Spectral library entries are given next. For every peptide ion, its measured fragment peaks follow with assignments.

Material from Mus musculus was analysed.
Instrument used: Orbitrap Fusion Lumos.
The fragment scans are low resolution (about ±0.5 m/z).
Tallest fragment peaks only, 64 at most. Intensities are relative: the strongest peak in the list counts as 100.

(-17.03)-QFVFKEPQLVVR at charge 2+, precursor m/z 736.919
120.23 9.77 = imm. F
129.14 41.92
130.16 3.69
136.14 8.61
147.11 4.51
171.08 2.69
175.11 17.36 = y1+
185.12 3.15
195.10 7.75
213.22 5.51
219.10 3.36
226.12 4.09
230.15 5.43
231.07 6.79 = a2+
240.16 5.91
247.11 3.57
257.16 4.37 = y2-NH3+
259.12 4.34 = b2+
274.18 3.95 = y2+
276.17 18.42
286.19 2.94
327.15 2.73
330.15 7.21 = a3+
337.25 3.85
339.13 8.56
344.15 5.72
356.25 7.89
358.18 10.20 = b3+
359.02 4.71
373.21 5.76 = y3+
387.23 7.18
405.17 5.33
406.40 3.06
438.24 5.59
450.18 3.05
467.23 3.30
468.42 3.79
476.48 3.57
485.02 6.97
486.32 6.80 = y4+
487.30 3.16
491.24 3.10
549.20 2.96
571.36 4.38
614.34 4.72 = y5+
633.47 3.14
693.43 2.80 = y6-H2O+
694.30 3.26 = y6-NH3+
711.40 100.00 = y6+
712.38 29.15 = y6+ M+1
713.27 2.88
725.28 2.98
744.32 3.82 = b6-H2O+
762.30 11.63 = b6+
763.20 3.81 = b6+ M+1
822.38 5.35 = y7-H2O+
823.43 6.17 = y7-NH3+
840.40 33.20 = y7+
841.37 14.64
842.39 2.89
968.49 25.56 = y8+
969.51 14.03 = y8+ M+1
1115.61 14.70 = y9+
1116.57 6.00 = y9+ M+1
Probability correct: 0.99

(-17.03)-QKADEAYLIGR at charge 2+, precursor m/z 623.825
129.14 100.00
129.99 16.94
136.07 21.79 = imm. Y
147.09 27.91
155.07 22.78
157.07 22.69 = y1-H2O+
158.13 19.41
159.12 17.47
169.15 15.25
173.10 12.48
175.11 40.09 = y1+
183.23 22.27
185.12 29.79
187.06 22.23
195.09 20.65
199.20 13.87
201.19 13.16
215.06 23.77 = y2-NH3+
222.17 33.23 = b2-H2O+
223.15 12.49
227.11 13.04
228.21 14.28
232.18 68.99 = y2+
240.13 66.85 = b2+
244.17 25.00
272.22 12.31
277.11 14.97
283.14 14.86 = a3+
293.20 39.75 = b3-H2O+
294.09 15.19
311.21 55.66 = b3+
316.13 15.28
323.76 16.52
328.20 16.80 = y3-NH3+
345.25 37.48 = y3+
348.12 20.24
350.94 14.60
365.08 12.45
422.14 13.73
426.21 36.43 = b4+
444.28 13.44
458.23 61.04 = y4+
459.27 21.13 = y4+ M+1
472.09 12.74
492.35 13.15
537.22 17.44 = b5-H2O+
559.18 16.27
560.18 17.57
592.18 14.10
614.97 15.17 = precursor-H2O++
621.33 86.47 = y5+
692.37 94.29 = y6+
693.38 25.66 = y6+ M+1
706.32 14.70
803.39 27.71 = y7-H2O+
821.41 53.96 = y7+
822.41 17.68 = y7+ M+1
858.42 14.44
859.39 13.85
913.34 12.96
936.42 51.56 = y8+
937.43 23.66 = y8+ M+1
1007.55 58.59 = y9+
1008.55 28.05 = y9+ M+1
Probability correct: 0.99

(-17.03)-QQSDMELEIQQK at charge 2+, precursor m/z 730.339
129.17 56.10 = y1-H2O+
130.14 19.42
136.14 20.24
147.14 24.84 = y1+
157.08 9.77
159.05 13.53
173.11 12.61
175.17 30.88
185.20 13.96
187.09 11.57
199.15 17.40
201.12 10.91
212.16 21.26 = a2+
225.18 13.01
226.16 10.91
227.15 10.61
233.16 9.97
235.17 17.03
236.16 9.76
239.21 12.56
240.08 80.22 = b2+
241.01 13.79
242.14 17.04
243.13 16.27
244.17 12.83
257.17 25.63 = y2-H2O+
258.10 39.87 = y2-NH3+
261.14 24.23
263.12 10.17
275.26 21.41 = y2+
292.24 9.55
309.18 13.45 = b3-H2O+
316.14 11.01
327.17 17.92 = b3+
333.20 9.66
350.07 9.61
353.20 10.94
354.17 11.57
360.24 9.83
369.21 11.51
372.12 16.63
373.26 9.55
378.12 10.35
385.24 37.28 = y3-H2O+
386.23 33.33
387.26 10.77
403.24 21.57 = y3+
414.20 10.69 = a4+
424.18 31.45 = b4-H2O+
425.16 12.08
442.16 100.00 = b4+
443.17 17.59 = b4+ M+1
480.05 9.55
481.16 10.42
497.23 9.70
516.39 32.28 = y4+
573.08 19.19 = b5+
613.39 9.68
645.32 22.12 = y5+
702.34 10.49 = b6+
758.38 32.01 = y6+
839.35 12.74
887.53 20.70 = y7+
888.53 10.15 = y7+ M+1
Probability correct: 0.99

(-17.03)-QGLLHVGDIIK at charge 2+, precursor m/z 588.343
120.23 37.77
129.19 67.78 = y1-H2O+
130.11 58.73
136.06 28.14
147.16 88.46 = y1+
159.07 48.64
169.14 21.20 = b2+
173.16 21.61
175.09 27.81
183.08 21.01
185.17 24.45
187.17 34.52
199.22 24.67
201.09 23.34
213.14 17.39
219.15 36.57
228.15 18.32
244.14 21.86
246.15 25.03
260.28 34.17 = y2+
261.23 18.74
272.12 20.67
286.19 17.24
289.15 21.41
297.21 24.13
311.16 17.64
334.13 28.74
341.26 17.17
353.12 17.29
357.20 21.28
373.19 25.68 = y3+
391.14 23.20
391.85 18.25
398.29 18.41
399.20 17.81
409.20 25.76
442.15 16.80
444.24 20.38
461.25 25.52
470.22 18.13
504.25 62.70
522.32 25.47
532.29 99.81 = b5+
533.26 32.85 = b5+ M+1
545.43 42.47 = y5+
560.23 31.18
571.13 30.03
579.25 16.80 = precursor-H2O++
631.33 47.01 = b6+
632.48 23.69 = b6+ M+1
644.37 32.57 = y6+
688.44 20.98 = b7+
744.45 53.18
745.47 18.60
781.52 19.51 = y7+
782.47 20.41
803.39 100.00 = b8+
804.37 72.82
805.40 22.15
843.46 17.43
888.52 19.20 = a9+
889.44 19.48
916.44 34.02 = b9+
917.36 26.17
Probability correct: 0.99

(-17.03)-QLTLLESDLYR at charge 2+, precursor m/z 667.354
129.12 10.93
136.11 6.12 = imm. Y
147.01 4.80
149.04 8.76
158.07 6.54 = y1-NH3+
175.16 40.01 = y1+
187.14 23.94
197.13 7.87 = a2+
199.25 13.13
215.18 10.13
221.10 9.92
225.13 16.50 = b2+
227.19 4.68
243.13 5.95
249.08 5.46
258.07 5.08
281.23 5.84
284.99 9.23
298.20 7.70 = a3+
299.14 4.78
308.16 19.95 = b3-H2O+
314.14 5.72
316.13 8.95
321.19 16.86 = y2-NH3+
326.16 52.39 = b3+
327.11 9.46
332.07 5.73
338.21 9.99 = y2+
341.06 31.08
355.01 16.24
356.10 4.71
359.10 25.56
359.98 5.58
393.25 27.12
394.18 5.45
399.26 4.81
411.25 22.89 = a4+
412.24 5.53
421.23 22.77 = b4-H2O+
422.26 7.20
423.12 7.08
434.20 6.33 = y3-NH3+
439.22 29.47 = b4+
440.21 7.66 = b4+ M+1
445.22 10.93
451.26 51.71 = y3+
452.26 9.92 = y3+ M+1
557.42 5.39
566.25 6.93 = y4+
653.22 73.78 = y5+
654.30 15.47 = y5+ M+1
764.38 15.78 = y6-H2O+
765.30 6.13
782.34 100.00 = y6+
783.35 33.15 = y6+ M+1
877.49 6.02 = y7-H2O+
892.53 4.76
895.41 79.25 = y7+
896.43 31.59 = y7+ M+1
1008.61 12.96 = y8+
1009.82 5.93
1065.45 4.77
1067.74 4.83
1279.82 4.74
Probability correct: 0.99